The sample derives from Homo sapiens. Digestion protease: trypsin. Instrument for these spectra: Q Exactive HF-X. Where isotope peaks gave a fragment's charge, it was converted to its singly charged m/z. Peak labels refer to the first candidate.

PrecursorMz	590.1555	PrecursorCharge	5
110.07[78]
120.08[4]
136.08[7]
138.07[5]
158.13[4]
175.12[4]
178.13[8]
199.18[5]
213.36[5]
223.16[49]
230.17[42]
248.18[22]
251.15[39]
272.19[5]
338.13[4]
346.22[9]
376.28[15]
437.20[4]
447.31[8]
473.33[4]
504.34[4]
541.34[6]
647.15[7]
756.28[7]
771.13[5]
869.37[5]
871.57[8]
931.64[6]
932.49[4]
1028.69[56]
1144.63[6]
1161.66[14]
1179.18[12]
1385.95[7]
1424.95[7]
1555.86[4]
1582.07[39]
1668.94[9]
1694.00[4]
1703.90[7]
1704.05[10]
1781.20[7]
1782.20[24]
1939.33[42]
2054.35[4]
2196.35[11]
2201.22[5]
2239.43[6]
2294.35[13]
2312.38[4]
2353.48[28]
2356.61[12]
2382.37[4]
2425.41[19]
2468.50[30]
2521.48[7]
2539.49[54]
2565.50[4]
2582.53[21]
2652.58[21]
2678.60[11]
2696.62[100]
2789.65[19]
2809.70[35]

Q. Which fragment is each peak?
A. 376.28: y1 +K(tmt), 931.64: y4 +PTK(tmt), 1028.69: y5 +P, 1385.95: y6 +K(tmt), 1582.07: y8 +PV, 1939.33: y9 +K(tmt), 2054.35: y10 +D, 2239.43: y12 +GQ, 2353.48: y13 +N, 2468.50: y14 +D, 2696.62: y16 +LD, 2809.70: y17 +L, 251.15: b2 +HL, 2565.50: y15-18, 2678.60: y16-18, 346.22: b3-18, 223.16: a2, 110.07: imm. H, 230.17: whole tag

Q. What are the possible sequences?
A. {"HLLDDNGQDK(tmt)PVK(tmt)PPTK(tmt)K(tmt)": "99%"}